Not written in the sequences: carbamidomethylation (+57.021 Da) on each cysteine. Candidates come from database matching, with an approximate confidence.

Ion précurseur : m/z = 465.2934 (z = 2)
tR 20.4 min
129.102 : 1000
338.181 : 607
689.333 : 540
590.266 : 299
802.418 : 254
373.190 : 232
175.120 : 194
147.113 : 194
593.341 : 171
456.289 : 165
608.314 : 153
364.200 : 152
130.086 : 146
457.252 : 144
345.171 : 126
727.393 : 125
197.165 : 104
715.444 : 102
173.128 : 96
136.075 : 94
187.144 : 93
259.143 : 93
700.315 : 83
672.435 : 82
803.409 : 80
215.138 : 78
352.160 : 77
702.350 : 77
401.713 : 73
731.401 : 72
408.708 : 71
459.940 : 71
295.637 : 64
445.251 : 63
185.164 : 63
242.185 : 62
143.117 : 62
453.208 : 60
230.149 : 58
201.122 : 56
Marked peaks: y1 = 147.113 | y6 = 715.444 | b2 = 215.138 | b4 = 456.289 | y1-H2O = 129.102 | y1-NH3 = 130.086 | y2-NH3 = 201.122 | a2 = 187.144
Top candidate: LTLQQKAK [90%]
PTMs: none
Formula: C41H76N12O12
Monoisotopic mass: 928.5706 Da
Mass error: +1.8 ppm
Share of listed intensity explained: 29%
Cleavages seen: 3 of 7
Source protein: U5 small nuclear ribonucleoprotein 200 kDa helicase (SNRNP200, O75643)
Organism: Homo sapiens

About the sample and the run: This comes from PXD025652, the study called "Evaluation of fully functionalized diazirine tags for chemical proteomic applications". Sample species: Homo sapiens. Digest: trypsin. Spectra from Orbitrap Fusion Lumos, fragmentation method HCD.